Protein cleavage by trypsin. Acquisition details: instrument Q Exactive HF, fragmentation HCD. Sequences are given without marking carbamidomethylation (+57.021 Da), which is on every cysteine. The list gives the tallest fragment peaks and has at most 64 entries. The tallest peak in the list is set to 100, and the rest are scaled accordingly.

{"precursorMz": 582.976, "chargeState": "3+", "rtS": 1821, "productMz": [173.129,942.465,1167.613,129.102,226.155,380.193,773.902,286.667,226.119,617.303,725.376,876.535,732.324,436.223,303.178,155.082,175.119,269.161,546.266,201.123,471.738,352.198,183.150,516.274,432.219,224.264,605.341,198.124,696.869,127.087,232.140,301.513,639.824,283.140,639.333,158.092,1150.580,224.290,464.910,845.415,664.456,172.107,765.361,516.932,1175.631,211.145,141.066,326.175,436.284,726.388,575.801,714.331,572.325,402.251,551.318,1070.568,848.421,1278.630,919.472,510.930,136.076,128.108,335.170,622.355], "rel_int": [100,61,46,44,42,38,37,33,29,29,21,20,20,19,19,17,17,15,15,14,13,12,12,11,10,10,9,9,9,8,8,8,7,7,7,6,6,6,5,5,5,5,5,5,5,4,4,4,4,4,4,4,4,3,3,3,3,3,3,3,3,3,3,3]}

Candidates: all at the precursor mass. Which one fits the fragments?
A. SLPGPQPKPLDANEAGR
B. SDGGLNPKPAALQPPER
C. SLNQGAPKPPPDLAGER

The answer is SLPGPQPKPLDANEAGR, option A. Matched b and y fragment ions: 16 for A, 1 for B and 4 for C.

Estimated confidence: confident
Interpreted peaks: 173.129 = a2+, 942.465 = y9+, 1167.613 = y11+, 226.155 = int PK, 380.193 = int PGPQ, 773.902 = y15++, 226.119 = int PQ, 617.303 = y6+, 725.376 = y14++, 732.324 = y7+, 303.178 = y3+, 155.082 = int PG, 175.119 = y1+, 546.266 = y5+, 201.123 = b2+, 471.738 = y9++, 183.150 = int LP-CO, 516.274 = y15+++, 432.219 = y4+, 605.341 = int PGPQPK, 198.124 = int PQ-CO, 696.869 = y13++, 127.087 = int PG-CO, 232.140 = y2+, 639.824 = y12-NH3++, 283.140 = int GPQ, 639.333 = y12-H2O++, 158.092 = y1-NH3+, 1150.580 = y11-NH3+, 845.415 = y8+, 211.145 = int LP, 575.801 = y11-NH3++, 551.318 = int PKPLD, 1070.568 = y10+, 1278.630 = y12-NH3+, 622.355 = int PKPLDA